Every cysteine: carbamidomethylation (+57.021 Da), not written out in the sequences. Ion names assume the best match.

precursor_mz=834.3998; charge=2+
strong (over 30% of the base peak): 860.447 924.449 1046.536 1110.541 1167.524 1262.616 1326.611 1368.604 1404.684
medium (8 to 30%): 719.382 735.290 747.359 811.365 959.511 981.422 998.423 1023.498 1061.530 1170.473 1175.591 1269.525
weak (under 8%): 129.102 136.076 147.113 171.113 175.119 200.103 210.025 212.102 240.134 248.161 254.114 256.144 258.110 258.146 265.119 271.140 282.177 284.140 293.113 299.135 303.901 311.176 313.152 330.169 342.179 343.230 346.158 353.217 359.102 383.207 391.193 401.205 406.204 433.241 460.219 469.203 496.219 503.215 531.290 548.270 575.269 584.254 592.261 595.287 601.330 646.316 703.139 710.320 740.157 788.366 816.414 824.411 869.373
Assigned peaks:
mz,ion
175.119,y1
496.219,y4
595.287,y5
710.320,y6
811.365,y7
924.449,y8
1023.498,y9
1110.541,y10
1326.611,y12
200.103,b2
271.140,b3
342.179,b4
531.290,y5-CH4SO
646.316,y6-CH4SO
747.359,y7-CH4SO
860.447,y8-CH4SO
959.511,y9-CH4SO
1175.591,y11-CH4SO
1262.616,y12-CH4SO
254.114,b3-NH3
Match: AQAASESVLTDVSM[+15.9949]SR
Chance of being right: 99%
Modified residues: oxidation on M14
Theoretical neutral mass: 1666.7832 Da
Error: +1.1 ppm
Intensity explained: 44%
Precursor neutral mass: 1666.785 Da

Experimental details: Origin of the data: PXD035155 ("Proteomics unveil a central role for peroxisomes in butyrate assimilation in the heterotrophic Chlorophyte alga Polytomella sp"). The sample analysed here came from Polytomella sp. SAG 198.80. Sample details: strain: SAG 198.80; material: cells; medium: HAP medium with acetate (1 gC/L); time: exponential growth phase. Digestion enzyme: trypsin. Analysis was carried out on Q Exactive HF.